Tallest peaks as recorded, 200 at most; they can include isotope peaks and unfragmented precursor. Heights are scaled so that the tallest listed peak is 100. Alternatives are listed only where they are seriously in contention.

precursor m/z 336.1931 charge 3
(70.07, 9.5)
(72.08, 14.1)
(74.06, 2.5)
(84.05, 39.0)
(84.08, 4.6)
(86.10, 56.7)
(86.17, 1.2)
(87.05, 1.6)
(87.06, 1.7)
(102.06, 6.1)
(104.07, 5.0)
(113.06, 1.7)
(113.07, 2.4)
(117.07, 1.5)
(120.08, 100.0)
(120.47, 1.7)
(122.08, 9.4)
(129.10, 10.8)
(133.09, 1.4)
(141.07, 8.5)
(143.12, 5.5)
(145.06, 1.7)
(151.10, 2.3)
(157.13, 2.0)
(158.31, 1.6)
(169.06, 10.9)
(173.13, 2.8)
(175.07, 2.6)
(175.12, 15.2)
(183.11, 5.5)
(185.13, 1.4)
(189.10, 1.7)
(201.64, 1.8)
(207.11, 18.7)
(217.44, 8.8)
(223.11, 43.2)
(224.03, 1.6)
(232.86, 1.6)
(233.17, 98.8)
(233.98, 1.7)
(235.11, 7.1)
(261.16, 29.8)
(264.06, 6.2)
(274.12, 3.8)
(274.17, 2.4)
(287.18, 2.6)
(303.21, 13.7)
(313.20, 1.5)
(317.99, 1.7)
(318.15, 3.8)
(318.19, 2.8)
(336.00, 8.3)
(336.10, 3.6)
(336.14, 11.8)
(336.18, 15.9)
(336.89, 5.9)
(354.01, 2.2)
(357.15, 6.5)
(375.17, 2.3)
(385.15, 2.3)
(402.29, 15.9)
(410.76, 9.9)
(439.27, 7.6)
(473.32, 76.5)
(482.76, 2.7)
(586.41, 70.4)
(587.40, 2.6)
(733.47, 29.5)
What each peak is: y1 = 175.12, y2 = 303.21, y3 = 402.29, y3^2+ = 201.64, y4 = 473.32, y5 = 586.41, y6 = 733.47, y7^2+ = 410.76, y7^3+ = 274.17, y8^2+ = 439.27, b2-18 = 169.06, a1 = 102.06, int. GS-28 = 117.07, int. GS = 145.06, int. LA-28 = 157.13, int. LA = 185.13, int. SF-28 = 207.11, int. FL-28 = 233.17, int. SF = 235.11, int. FL = 261.16, imm(V) = 72.08, imm(E-18) = 84.05, imm(K-17) = 84.08, imm(L/I) = 86.10, imm(F) = 120.08
Plausible peptides:
* EGSFLAVKR (prob. 0.99)
Monoisotopic mass: 1005.5607 Da | Share of listed intensity explained: 74% | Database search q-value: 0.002 | Protein match: RNA-binding protein 43 (RBM43, Q6ZSC3) | Protein positions: 153-161 | Species: Homo sapiens | Observed mass: 1005.557 Da | Residues whose order the peaks leave open: none

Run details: The sample comes from Homo sapiens. Conditions of this sample: extract: MHC class I immunoprecipitated peptides. The samples were not digested with a protease. Which instrument? orbitrap.